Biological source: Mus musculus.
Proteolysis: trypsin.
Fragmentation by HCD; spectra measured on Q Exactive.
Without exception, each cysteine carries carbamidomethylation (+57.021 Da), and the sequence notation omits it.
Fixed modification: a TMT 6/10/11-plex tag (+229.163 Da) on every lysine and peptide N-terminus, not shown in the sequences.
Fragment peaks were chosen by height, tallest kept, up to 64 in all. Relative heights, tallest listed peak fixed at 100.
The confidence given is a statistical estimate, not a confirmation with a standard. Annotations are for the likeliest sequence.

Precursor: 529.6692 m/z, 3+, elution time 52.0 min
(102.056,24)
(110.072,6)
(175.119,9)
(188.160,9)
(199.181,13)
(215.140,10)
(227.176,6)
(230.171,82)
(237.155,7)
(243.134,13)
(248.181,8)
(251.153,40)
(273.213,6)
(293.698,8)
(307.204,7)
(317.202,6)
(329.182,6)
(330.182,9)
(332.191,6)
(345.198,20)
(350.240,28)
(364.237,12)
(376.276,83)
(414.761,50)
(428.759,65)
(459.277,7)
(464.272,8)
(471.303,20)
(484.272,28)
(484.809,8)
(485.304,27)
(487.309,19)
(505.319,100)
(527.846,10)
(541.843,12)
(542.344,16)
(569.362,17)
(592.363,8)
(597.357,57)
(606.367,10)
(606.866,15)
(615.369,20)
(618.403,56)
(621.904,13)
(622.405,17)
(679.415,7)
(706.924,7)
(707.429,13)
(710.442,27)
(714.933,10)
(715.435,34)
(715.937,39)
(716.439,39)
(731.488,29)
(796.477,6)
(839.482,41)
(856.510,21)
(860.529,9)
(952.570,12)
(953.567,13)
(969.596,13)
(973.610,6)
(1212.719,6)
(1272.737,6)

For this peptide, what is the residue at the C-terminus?
Lysine, written K.

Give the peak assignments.
376.276 y1 +K | 505.319 y2 +E | 618.403 y3 +L | 731.488 y4 +L | 860.529 y5 +E | 973.610 y6 +L | 487.309 y6^2+ | 621.904 y8^2+ +RL | 345.198 b1 +D | 251.153 b2^2+ +R | 364.237 b4^2+ +LL | 856.510 b5 +E | 428.759 b5^2+ | 969.596 b6 +L | 485.304 b6^2+ | 541.843 b7^2+ +L | 606.367 b8^2+ +E | 484.272 b2-17 | 597.357 b3-17 | 710.442 b4-17 | 839.482 b5-17 | 952.570 b6-17 | 317.202 a1 | 199.181 int(LL-28) | 215.140 int(LE-28) | 227.176 int(LL) | 243.134 int(LE) | 102.056 immonium E | 230.171 cleaved tag | 542.344 b7^2+ isotope | 606.866 b8^2+ isotope | 622.405 y8^2+ isotope | 953.567 b6-17 isotope

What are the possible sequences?
DRLLELLEK (very strong, 99%)

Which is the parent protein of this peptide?
Queuosine 5'-phosphate N-glycosylase/hydrolase (QNG1, G3X8U3), residues 289 to 297.

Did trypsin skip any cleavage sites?
Number missed: 1, directly after R2.

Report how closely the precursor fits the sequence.
Theoretical m/z 529.6676; mass error +3.1 ppm.